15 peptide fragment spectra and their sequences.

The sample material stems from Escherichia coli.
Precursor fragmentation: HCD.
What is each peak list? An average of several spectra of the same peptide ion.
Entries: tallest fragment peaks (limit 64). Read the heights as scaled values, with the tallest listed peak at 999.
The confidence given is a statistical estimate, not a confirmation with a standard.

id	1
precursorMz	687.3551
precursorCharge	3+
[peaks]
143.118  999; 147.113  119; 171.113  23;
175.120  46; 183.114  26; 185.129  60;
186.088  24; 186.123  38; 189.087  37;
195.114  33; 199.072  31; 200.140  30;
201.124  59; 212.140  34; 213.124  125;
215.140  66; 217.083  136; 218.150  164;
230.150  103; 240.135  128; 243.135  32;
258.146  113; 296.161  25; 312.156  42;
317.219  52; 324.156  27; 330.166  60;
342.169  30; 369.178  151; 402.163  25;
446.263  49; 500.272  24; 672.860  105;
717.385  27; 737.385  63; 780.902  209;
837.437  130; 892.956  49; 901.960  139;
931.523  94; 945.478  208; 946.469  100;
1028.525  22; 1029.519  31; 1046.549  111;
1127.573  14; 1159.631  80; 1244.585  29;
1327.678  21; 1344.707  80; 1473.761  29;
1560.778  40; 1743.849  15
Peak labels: a1 = 143.118, y14²⁺ = 780.902, y17²⁺ = 945.478, y2 = 218.150, b3-H2O = 369.178, y16²⁺ = 901.960, int(SE) = 217.083, y15²⁺ = 837.437, b2-H2O = 240.135, y1 = 147.113, b2 = 258.146, y9 = 1046.549, y12²⁺ = 672.860, a2 = 230.150, y8 = 931.523, y12 = 1344.707, y10 = 1159.631, int(TL) = 215.140, y13²⁺ = 737.385, int(SEL) = 330.166, y2-NH3 = 201.124, y3 = 317.219, y16-H2O²⁺ = 892.956, y4 = 446.263, int(SEL-H2O) = 312.156, y14 = 1560.778, int(SE-CO) = 189.087, int(EL) = 243.135, int(SE-H2O) = 199.072, y9-NH3 = 1029.519, y2-H2O = 200.140, y13 = 1473.761, y6 = 717.385, int(SEGQ) = 402.163, int(GQ) = 186.088, b4 = 500.272, b1 = 171.113, y9-H2O = 1028.525, y12-NH3 = 1327.678, b15 = 1743.849
ID: (cam)-ISELSEGQIDTLRDEVAK (prob. 99%)

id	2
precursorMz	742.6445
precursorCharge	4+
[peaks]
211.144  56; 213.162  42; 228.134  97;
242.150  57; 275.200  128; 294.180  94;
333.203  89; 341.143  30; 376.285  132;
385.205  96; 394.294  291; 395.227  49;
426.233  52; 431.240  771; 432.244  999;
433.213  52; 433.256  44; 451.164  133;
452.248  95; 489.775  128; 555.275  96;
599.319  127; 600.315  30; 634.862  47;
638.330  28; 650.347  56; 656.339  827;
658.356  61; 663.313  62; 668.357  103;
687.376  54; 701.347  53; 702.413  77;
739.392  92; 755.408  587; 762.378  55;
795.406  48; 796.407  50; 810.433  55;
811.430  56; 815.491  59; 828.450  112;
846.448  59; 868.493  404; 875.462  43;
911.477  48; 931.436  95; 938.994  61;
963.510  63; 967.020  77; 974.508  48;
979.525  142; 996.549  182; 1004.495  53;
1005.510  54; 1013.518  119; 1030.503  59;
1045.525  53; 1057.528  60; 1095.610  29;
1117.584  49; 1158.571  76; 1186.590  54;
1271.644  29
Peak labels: y6 = 656.339, y7 = 755.408, y8 = 868.493, y9-H2O = 979.525, y5 = 599.319, b9 = 828.450, b7-H2O = 668.357, b6-H2O = 555.275, b4 = 385.205, y4 = 452.248, y2 = 294.180, b8-H2O = 739.392, y18²⁺ = 963.510, y16-H2O²⁺ = 846.448, b9-H2O+i = 811.430, b9-H2O = 810.433, y19-NH3²⁺ = 1005.510, y8-NH3²⁺ = 426.233, y3 = 395.227, y5+i = 600.315, y6-H2O = 638.330
ID: AALESTLAAITESLKEGDAVQ(deam)LVGFGTFK (prob. 90%)

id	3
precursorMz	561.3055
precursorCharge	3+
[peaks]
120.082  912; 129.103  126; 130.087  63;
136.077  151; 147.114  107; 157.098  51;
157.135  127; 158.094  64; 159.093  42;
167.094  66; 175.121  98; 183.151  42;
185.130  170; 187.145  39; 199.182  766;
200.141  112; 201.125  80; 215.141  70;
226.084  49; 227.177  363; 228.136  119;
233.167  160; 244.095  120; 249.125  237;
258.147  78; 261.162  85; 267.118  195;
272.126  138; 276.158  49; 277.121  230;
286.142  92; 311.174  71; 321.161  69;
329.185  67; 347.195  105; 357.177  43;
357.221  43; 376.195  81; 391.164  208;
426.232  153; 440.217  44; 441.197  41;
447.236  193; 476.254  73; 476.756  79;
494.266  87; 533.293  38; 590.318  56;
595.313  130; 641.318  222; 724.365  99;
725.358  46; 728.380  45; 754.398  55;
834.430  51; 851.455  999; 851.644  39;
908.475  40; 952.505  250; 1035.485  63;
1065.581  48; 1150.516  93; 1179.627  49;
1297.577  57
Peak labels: y7 = 851.455, Imm-F = 120.082, a2 = 199.182, b2 = 227.177, y8 = 952.505, int(FE-CO) = 249.125, int(FE) = 277.121, y5 = 641.318, int(FEN) = 391.164, y4 = 447.236, int(LF-CO) = 233.167, y7²⁺ = 426.232, int(EN) = 244.095, int(NL) = 228.136, int(NL-CO) = 200.141, y1 = 175.121, int(LF) = 261.162, y3 = 376.195, y8²⁺ = 476.756, int(NLT-H2O) = 311.174, int(LT) = 215.141, y5²⁺ = 321.161, int(NLT) = 329.185, y1-NH3 = 158.094, y10²⁺ = 590.318, y6 = 754.398, y7-NH3 = 834.430, y10 = 1179.627, int(EN-H2O) = 226.084, y9 = 1065.581, y12²⁺ = 728.380, int(ENL) = 357.177, int(LT-CO) = 187.145, y9²⁺ = 533.293
ID: ILFENLTPLH(cam)ANSR (prob. 99%)

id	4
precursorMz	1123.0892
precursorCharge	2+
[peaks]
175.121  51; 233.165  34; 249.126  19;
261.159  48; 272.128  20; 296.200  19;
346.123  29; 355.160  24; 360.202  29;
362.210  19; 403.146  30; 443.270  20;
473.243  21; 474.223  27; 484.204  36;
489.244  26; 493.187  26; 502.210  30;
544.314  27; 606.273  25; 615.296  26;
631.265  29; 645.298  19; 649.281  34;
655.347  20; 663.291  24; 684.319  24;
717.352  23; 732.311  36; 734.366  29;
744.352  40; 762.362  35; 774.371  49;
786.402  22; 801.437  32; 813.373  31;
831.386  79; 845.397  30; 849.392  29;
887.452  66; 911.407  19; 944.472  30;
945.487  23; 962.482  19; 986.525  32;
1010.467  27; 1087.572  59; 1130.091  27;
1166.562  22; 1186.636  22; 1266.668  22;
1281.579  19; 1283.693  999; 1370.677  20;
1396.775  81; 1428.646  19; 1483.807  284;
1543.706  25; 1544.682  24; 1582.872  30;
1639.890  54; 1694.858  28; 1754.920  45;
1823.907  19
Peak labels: y11 = 1283.693, y13 = 1483.807, y12 = 1396.775, b8-H2O = 831.386, y7 = 887.452, y9 = 1087.572, y15 = 1639.890, y1 = 175.121, y6 = 774.371, b2 = 261.159, y16 = 1754.920, b7-H2O = 744.352, b7 = 762.362, a2 = 233.165, y8 = 986.525, y14 = 1582.872, b9-H2O = 944.472, int(TEDG) = 403.146, a7 = 734.366, y3 = 360.202, b8 = 849.392, int(TED) = 346.123, y4 = 489.244, int(FTED) = 493.187, b5 = 606.273, b6 = 663.291, b9-H2O+i = 945.487, y11-NH3 = 1266.668, y10 = 1186.636, b4-H2O = 473.243, int(DGV) = 272.128, int(FT) = 249.126, b9 = 962.482, b3 = 362.210
ID: IFTEDGVSIPVTVIE(cam)VEANR (prob. 90%) / IFTEDGVSIPVTVIEVE(cam)ANR (prob. 10%)

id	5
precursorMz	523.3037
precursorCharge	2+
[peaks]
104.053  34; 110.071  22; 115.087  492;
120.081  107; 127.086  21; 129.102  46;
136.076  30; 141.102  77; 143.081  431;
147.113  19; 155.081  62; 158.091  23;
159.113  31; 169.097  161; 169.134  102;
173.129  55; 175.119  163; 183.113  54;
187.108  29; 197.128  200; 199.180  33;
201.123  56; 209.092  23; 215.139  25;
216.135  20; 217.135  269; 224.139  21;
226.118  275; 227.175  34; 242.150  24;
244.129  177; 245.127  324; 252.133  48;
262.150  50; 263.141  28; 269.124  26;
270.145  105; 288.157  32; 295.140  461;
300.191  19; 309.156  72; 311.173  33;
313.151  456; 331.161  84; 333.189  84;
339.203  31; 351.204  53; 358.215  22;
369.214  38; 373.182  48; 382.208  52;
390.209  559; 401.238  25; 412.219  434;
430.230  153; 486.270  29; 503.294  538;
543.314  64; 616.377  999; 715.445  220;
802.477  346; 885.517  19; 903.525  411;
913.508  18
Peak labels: y6 = 616.377, y4 = 390.209, y5 = 503.294, a1 = 115.087, b3-H2O = 313.151, b4-H2O = 412.219, b1 = 143.081, y9 = 903.525, y8 = 802.477, y2-NH3 = 245.127, b2-H2O = 226.118, y7 = 715.445, b2 = 244.129, y1 = 175.119, int(SV-H2O) = 169.097, b4 = 430.230, int(TSV-H2O) = 270.145, y3 = 333.189, b3 = 331.161, b5 = 543.314, y2 = 262.150, y4-NH3 = 373.182, int(LI) = 227.175, int(LI-CO) = 199.180, int(TSV) = 288.157, int(SV-CO) = 159.113, int(SV) = 187.108, y5-NH3 = 486.270, int(TSVL) = 401.238, int(IGA) = 242.150, y1-NH3 = 158.091, a2 = 216.135, y9-H2O = 885.517, int(SVL) = 300.191
ID: (carb)-VTSVLIGASR (prob. 99%)

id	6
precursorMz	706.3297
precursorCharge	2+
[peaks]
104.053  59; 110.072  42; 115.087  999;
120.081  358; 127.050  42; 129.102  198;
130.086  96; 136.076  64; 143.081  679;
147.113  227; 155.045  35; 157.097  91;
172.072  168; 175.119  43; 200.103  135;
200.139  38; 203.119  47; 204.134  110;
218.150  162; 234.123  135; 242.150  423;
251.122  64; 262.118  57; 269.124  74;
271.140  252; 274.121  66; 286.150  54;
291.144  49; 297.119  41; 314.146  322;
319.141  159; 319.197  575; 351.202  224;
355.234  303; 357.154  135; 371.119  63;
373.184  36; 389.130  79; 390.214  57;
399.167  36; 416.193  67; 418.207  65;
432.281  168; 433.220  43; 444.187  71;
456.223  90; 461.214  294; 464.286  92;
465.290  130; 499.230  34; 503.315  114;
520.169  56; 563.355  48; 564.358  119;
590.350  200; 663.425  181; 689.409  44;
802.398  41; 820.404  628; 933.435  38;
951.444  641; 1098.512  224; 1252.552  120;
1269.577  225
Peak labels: a1 = 115.087, b1 = 143.081, y9 = 951.444, y8 = 820.404, y3 = 319.197, Imm-F = 120.081, b3 = 314.146, b4 = 461.214, y1 = 147.113, y12 = 1269.577, y10 = 1098.512, y6 = 590.350, y1-H2O = 129.102, y4 = 432.281, int(GN) = 172.072, y2 = 218.150, int(GNF) = 319.141, b2 = 200.103, int(NF-CO) = 234.123, y12-NH3 = 1252.552, y5 = 503.315, y1-NH3 = 130.086, int(DDSA) = 389.130, b4-NH3 = 444.187, Imm-M = 104.053, int(NF) = 262.118, a3 = 286.150, a4 = 433.220, y8-H2O = 802.398, b3-NH3 = 297.119, y2-H2O = 200.139, y9-H2O = 933.435
ID: (carb)-VGNFMDDSAITAK (prob. 99%)

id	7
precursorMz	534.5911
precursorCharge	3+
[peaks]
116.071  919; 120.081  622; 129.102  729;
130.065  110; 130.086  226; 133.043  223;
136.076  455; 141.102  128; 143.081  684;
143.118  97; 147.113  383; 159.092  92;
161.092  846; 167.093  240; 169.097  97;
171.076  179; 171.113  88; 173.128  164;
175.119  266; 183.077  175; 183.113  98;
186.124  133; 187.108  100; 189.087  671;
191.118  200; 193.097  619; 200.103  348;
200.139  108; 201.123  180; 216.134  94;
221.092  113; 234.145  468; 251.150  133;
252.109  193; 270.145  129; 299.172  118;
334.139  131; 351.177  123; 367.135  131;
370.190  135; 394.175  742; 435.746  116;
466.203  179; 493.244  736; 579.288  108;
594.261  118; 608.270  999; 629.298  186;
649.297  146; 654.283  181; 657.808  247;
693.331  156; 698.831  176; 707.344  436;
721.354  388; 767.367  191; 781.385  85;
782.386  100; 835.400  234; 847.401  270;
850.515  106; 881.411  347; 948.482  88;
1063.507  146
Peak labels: y5 = 608.270, a2 = 161.092, y3 = 394.175, y4 = 493.244, y1-H2O = 129.102, b2 = 189.087, y2 = 234.145, y12²⁺ = 707.344, y6 = 721.354, y1 = 147.113, b8 = 881.411, y11²⁺ = 657.808, y7 = 835.400, y1-NH3 = 130.086, Imm-C(cam) = 133.043, int(GH(cam)) = 252.109, b7 = 767.367, y10²⁺ = 629.298, b6 = 654.283, int(TV) = 201.123, b2-H2O = 171.076, int(VGH(cam)D) = 466.203, y12-NH3²⁺ = 698.831, int(TV-CO) = 173.128, y11-NH3²⁺ = 649.297, y9 = 1063.507, int(GH(cam)D) = 367.135, b3-H2O = 270.145, int(VGH(cam)) = 351.177, int(TV-H2O) = 183.113, y2-H2O = 216.134, y8 = 948.482
ID: STVGH(cam)DLNLDVC(cam)SK (prob. 90%) / STVGHD(cam)LNLDVC(cam)SK (prob. 10%)

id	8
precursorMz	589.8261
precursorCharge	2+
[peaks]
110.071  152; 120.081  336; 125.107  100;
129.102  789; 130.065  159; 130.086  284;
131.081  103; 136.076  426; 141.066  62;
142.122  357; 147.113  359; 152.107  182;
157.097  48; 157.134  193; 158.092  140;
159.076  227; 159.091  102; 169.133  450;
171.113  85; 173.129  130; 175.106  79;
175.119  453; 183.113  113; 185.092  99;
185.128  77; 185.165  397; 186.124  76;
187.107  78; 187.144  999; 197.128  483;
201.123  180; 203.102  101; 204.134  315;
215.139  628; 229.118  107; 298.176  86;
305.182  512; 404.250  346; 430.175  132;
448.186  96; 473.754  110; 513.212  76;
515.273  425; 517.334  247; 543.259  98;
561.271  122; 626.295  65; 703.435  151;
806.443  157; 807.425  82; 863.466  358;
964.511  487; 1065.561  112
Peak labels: a2 = 187.144, y1-H2O = 129.102, b2 = 215.139, y3 = 305.182, y10 = 964.511, b2-H2O = 197.128, y1 = 147.113, y9 = 863.466, y4 = 404.250, y2 = 204.134, y1-NH3 = 130.086, y5 = 517.334, int(TG) = 159.076, int(VT) = 201.123, y8 = 806.443, y7 = 703.435, int(VT-CO) = 173.129, int(VT-H2O) = 183.113, y11 = 1065.561, y10-H2O²⁺ = 473.754, int(TG-CO) = 131.081, int(TT) = 203.102, int(TT-H2O) = 185.092, b3-H2O = 298.176, int(TT-CO) = 175.106, y2-NH3 = 187.107, y2-H2O = 186.124, int(TG-H2O) = 141.066
ID: LTTGCSVIVTGK (prob. 99%)

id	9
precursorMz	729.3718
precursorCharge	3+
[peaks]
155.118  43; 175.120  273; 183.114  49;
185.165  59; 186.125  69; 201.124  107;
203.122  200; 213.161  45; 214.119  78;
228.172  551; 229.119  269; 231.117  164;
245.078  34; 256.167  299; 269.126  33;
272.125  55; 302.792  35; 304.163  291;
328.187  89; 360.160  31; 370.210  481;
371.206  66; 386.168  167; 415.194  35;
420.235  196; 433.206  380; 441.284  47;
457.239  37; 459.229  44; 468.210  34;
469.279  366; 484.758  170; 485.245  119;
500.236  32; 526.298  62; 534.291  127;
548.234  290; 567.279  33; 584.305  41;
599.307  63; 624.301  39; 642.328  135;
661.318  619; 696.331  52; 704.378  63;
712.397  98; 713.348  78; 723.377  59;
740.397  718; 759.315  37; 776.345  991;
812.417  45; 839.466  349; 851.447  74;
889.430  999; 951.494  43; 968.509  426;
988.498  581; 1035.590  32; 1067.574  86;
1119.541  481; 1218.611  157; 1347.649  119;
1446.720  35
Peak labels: y7 = 889.430, y6 = 776.345, b7 = 740.397, y5 = 661.318, y8 = 988.498, a2 = 228.172, b3 = 370.210, y9 = 1119.541, b9 = 968.509, y3 = 433.206, b4 = 469.279, b8 = 839.466, b2 = 256.167, y2 = 304.163, y4 = 548.234, y1 = 175.120, int(VE) = 229.119, int(VM-CO) = 203.122, int(NVGD) = 386.168, int(VM) = 231.117, y10 = 1218.611, y11 = 1347.649, int(VE-CO) = 201.124, a7 = 712.397, int(VVE) = 328.187, b10 = 1067.574, int(VN) = 214.119, int(VN-CO) = 186.125, b5 = 526.298, parent-H2O³⁺ = 723.377, int(VL-CO) = 185.165, int(VGD) = 272.125, a4 = 441.284, int(VL) = 213.161, int(VEVM) = 459.229, b6-NH3 = 624.301, int(LDID) = 457.239, y6-NH3 = 759.315, y12 = 1446.720, y3-H2O = 415.194, int(DE) = 245.078, int(EVM) = 360.160
ID: (cam)-VVNVGDVVEVMVLDIDEER (prob. 99%)

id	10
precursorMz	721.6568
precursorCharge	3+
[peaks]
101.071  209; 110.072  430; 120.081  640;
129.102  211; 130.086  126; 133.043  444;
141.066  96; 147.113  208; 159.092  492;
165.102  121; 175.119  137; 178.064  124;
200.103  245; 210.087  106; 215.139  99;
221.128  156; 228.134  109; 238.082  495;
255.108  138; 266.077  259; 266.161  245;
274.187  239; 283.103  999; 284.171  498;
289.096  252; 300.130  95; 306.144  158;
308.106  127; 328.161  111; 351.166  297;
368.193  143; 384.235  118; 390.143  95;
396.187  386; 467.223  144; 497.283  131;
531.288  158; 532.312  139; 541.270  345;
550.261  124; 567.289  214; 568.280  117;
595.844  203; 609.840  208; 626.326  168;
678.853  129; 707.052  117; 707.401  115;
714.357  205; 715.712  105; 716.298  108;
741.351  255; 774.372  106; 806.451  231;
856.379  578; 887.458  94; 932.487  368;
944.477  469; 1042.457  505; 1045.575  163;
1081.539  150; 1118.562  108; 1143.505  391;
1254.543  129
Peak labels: b2-NH3 = 283.103, Imm-F = 120.081, y7 = 856.379, y8 = 1042.457, y2 = 284.171, Imm-W = 159.092, Imm-C(cam) = 133.043, Imm-H = 110.072, y9 = 1143.505, b3-NH3 = 396.187, y6 = 741.351, int(C(cam)Q) = 289.096, y2-H2O = 266.161, b5-H2O = 567.289, y1-H2O = 129.102, Imm-Q = 101.071, y1 = 147.113, b6-H2O = 714.357, y5 = 626.326, b4-NH3 = 467.223, y4 = 497.283, y10-NH3 = 1254.543, int(FC(cam)) = 308.106, y1-NH3 = 130.086, int(NL) = 228.134, y11²⁺ = 716.298, b2 = 300.130, int(C(cam)QT) = 390.143
ID: (cam)-QNLATFC(cam)QTWDDENVHK (prob. 99%)

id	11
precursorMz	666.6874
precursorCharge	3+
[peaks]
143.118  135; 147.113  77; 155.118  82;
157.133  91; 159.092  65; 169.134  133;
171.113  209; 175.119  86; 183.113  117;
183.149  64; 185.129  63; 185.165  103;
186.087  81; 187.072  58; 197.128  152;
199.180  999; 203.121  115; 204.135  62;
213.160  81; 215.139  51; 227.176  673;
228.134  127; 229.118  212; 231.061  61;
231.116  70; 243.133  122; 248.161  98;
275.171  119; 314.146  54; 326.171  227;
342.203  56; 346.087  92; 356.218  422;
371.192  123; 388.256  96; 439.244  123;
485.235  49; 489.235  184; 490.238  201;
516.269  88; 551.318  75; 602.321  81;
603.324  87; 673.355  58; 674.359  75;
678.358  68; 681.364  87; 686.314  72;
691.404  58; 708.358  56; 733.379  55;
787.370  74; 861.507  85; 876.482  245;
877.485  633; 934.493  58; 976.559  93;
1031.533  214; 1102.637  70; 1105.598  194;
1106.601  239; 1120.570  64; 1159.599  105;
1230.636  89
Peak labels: y9 = 1031.533, b2 = 171.113, a2 = 143.118, y11 = 1159.599, y2 = 248.161, y12 = 1230.636, y9²⁺ = 516.269, y1 = 147.113, y14²⁺ = 708.358
ID: VAIDAINAAGAPHCFLSVTK (prob. 90%)

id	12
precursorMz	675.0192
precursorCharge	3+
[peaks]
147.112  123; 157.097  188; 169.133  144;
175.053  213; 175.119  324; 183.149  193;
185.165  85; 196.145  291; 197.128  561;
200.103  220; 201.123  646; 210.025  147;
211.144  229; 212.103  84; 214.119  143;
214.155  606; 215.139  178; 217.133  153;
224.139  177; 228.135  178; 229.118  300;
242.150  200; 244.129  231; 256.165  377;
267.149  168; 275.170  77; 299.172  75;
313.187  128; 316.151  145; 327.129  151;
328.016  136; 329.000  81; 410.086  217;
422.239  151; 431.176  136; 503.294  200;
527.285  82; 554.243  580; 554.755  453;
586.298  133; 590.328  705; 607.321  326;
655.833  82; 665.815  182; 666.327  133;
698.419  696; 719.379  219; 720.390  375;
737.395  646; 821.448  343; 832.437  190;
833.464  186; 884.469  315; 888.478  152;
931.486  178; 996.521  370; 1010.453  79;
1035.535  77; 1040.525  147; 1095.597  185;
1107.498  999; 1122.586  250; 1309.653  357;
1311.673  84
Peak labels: y5 = 590.328, y6 = 737.395, y12 = 1309.653, y1 = 175.119, y7 = 884.469, y13²⁺ = 719.379, b2 = 175.053, y4 = 503.294, int(PGGD) = 327.129, b11 = 1040.525, b6 = 586.298, int(AQL) = 313.187, int(PGG) = 212.103
ID: ACAQLVKPGGDVFFSTLNR (prob. 99%)

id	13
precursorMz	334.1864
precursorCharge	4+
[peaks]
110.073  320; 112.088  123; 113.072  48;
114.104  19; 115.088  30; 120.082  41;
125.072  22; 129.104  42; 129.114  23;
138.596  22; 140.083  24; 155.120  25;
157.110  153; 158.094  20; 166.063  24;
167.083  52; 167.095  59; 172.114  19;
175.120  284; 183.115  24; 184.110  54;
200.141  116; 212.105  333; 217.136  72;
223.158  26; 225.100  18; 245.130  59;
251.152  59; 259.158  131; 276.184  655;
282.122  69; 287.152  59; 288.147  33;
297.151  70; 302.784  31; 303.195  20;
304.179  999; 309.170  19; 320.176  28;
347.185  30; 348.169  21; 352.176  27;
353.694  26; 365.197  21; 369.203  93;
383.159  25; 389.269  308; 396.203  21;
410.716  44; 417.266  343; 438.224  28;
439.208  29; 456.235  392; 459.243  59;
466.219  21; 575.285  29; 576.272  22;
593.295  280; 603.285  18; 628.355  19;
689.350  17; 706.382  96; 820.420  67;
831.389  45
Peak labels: b2 = 304.179, a2 = 276.184, y3 = 456.235, b3 = 417.266, int(PN) = 212.105, Imm-H = 110.073, a3 = 389.269, y1 = 175.120, y4 = 593.295, y1-H2O = 157.110, Imm-R-NH3 = 112.088, y5 = 706.382, y2 = 369.203, y4²⁺ = 297.151, int(SH(cam)) = 282.122, y6 = 820.420, b2-NH3 = 287.152, y7²⁺ = 459.243, int(LH) = 251.152, int(PN-CO) = 184.110, y6²⁺ = 410.716, Imm-F = 120.082, y4-H2O²⁺ = 288.147, y4-H2O = 575.285, y3-NH3 = 439.208, y3-H2O = 438.224, y2-NH3 = 352.176, int(LH-CO) = 223.158, y5²⁺ = 353.694, a1 = 129.114, y4-NH3 = 576.272, int(NLH) = 365.197, y1-NH3 = 158.094, int(HS) = 225.100, y5-NH3 = 689.350
ID: RFLPNLHSH(cam)R (prob. 99%)

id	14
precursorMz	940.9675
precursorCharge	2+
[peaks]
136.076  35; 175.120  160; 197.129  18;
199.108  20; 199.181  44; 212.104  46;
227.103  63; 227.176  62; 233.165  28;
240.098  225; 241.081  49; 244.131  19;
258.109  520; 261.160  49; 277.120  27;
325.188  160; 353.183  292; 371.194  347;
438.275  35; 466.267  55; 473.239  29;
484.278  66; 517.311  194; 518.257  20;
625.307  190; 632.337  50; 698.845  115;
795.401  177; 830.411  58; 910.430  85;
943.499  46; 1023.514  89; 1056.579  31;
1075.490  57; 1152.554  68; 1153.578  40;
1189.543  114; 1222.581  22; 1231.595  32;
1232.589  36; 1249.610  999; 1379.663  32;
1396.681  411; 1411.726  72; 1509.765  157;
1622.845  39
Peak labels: b10 = 1249.610, y11 = 1396.681, y4 = 517.311, y10²⁺ = 625.307, y6 = 795.401, y1 = 175.120, y12 = 1509.765, y11²⁺ = 698.845, y8 = 1023.514, y7 = 910.430, y9 = 1152.554, int(PE) = 227.103, int(II) = 227.176, b5 = 632.337, b2-H2O = 241.081, int(IF) = 261.160, int(II-CO) = 199.181, y13 = 1622.845, b10-NH3 = 1232.589, Imm-Y = 136.076, b10-H2O = 1231.595, y11-NH3 = 1379.663, int(IF-CO) = 233.165, int(PE-CO) = 199.108, int(DK) = 244.131
ID: EQ(deam)IIFPEIDYDKVDR (prob. 99%)

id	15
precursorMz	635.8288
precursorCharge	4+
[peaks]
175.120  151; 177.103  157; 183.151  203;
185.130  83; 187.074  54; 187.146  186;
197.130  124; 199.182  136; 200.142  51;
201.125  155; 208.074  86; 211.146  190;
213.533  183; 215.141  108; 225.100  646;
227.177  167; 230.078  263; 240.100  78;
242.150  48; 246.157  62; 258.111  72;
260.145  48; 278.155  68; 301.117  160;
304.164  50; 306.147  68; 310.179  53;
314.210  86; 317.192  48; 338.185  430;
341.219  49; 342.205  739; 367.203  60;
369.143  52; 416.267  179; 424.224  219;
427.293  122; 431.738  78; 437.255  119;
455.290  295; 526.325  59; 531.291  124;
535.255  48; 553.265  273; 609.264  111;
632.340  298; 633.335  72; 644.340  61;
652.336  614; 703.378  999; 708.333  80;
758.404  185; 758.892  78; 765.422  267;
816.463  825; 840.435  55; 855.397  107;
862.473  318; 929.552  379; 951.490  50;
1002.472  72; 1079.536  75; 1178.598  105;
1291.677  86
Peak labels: int(LVE) = 342.205, b2 = 225.100, b3 = 338.185, y8 = 862.473, y5 = 553.265, y7 = 765.422, y4 = 424.224, b14²⁺ = 758.404, b4 = 437.255, y8²⁺ = 431.738, b12²⁺ = 644.340, y3 = 367.203, y2 = 310.179, int(IVQ) = 341.219, int(AGI) = 242.150, y5-H2O = 535.255
ID: SHIVQSWLHAAGIDYPLVEGGYK (prob. 99%)